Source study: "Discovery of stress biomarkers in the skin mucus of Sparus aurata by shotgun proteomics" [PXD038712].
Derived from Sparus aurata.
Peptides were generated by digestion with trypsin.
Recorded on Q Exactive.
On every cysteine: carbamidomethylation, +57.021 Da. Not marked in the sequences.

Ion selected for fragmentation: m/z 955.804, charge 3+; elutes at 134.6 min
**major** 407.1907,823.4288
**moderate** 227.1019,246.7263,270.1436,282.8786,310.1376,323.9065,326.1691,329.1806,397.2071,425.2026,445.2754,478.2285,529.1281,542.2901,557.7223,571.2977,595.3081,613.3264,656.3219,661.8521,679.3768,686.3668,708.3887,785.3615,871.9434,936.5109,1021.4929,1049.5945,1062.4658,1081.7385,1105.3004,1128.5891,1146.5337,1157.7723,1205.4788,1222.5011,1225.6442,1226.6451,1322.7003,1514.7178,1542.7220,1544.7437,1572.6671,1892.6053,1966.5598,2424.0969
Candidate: EAILNDENYCPPETAVLLGSYAVQAK (90%)
Modified residues: only the fixed ones
Chemical formula: C126H197N31O43S
Calculated monoisotopic mass: 2864.3902 Da
Explained intensity: 32%
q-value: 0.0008
Protein match: Radixin-like (LOC115577265, A0A671W4A2)
Location: 134-159
Order taken from the database: E1-D6, N8-Y9, P11-V16, G19-S20, Y21-A22, V23-K26
Labelled peaks: 445.2754 is y_4 | 679.3768 is y_6 | 823.4288 is y_8 | 936.5109 is y_9 | 1049.5945 is y_10 | 656.3219 is b_6 | 785.3615 is b_7 | 1062.4658 is b_9 | 1222.5011 is b_10 | 329.1806 is y_3-NH3 | 1205.4788 is b_10-NH3 | 425.2026 is int. PPET | 595.3081 is int. PPETAV